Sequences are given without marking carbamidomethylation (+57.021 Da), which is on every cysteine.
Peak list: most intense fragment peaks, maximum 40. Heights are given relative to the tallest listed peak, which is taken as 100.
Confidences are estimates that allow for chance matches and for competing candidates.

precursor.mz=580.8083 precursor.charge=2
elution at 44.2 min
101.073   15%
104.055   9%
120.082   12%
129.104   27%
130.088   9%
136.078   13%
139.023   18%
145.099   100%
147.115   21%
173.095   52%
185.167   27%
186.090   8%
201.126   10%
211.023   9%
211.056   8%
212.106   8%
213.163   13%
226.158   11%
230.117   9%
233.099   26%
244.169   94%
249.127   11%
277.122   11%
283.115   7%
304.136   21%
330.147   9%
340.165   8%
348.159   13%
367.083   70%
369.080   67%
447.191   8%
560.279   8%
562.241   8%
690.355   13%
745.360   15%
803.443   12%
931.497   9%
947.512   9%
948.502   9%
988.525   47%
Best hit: TAGGAIW(diox)LDPK (0.85) / anything else (0.15)
PTMs: dioxidation on W7 | Elemental formula: C52H81N13O17 | Error: +12.7 ppm | Share of listed intensity explained: 52% | Backbone bonds with an ion: 6 of 10 | Neutral mass: 1159.602 Da | Order taken from the database: T1-A2, G4-A5, W7-D9
What each peak is: 147.115 (y1+) | 244.169 (y2+) | 690.355 (y5+) | 803.443 (y6+) | 931.497 (y8+) | 988.525 (y9+) | 173.095 (b2+) | 230.117 (b3+) | 129.104 (y1-H2O+) | 130.088 (y1-NH3+) | 226.158 (y2-H2O+) | 212.106 (b3-H2O+) | 340.165 (b5-H2O+) | 145.099 (a2+) | 186.090 (internal AGG) | 447.191 (internal W(diox)LD) | 560.279 (internal IW(diox)LD)

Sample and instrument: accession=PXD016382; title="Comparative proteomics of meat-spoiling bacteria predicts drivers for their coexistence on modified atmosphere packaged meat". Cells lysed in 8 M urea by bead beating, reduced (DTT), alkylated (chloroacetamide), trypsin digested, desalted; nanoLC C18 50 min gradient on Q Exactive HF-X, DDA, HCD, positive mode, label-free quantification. Recorded for this sample: material: bacterial cells; medium: meat simulation medium; time: exponential growth phase. The protease used was trypsin. Which instrument and fragmentation? Q Exactive HF-X and HCD.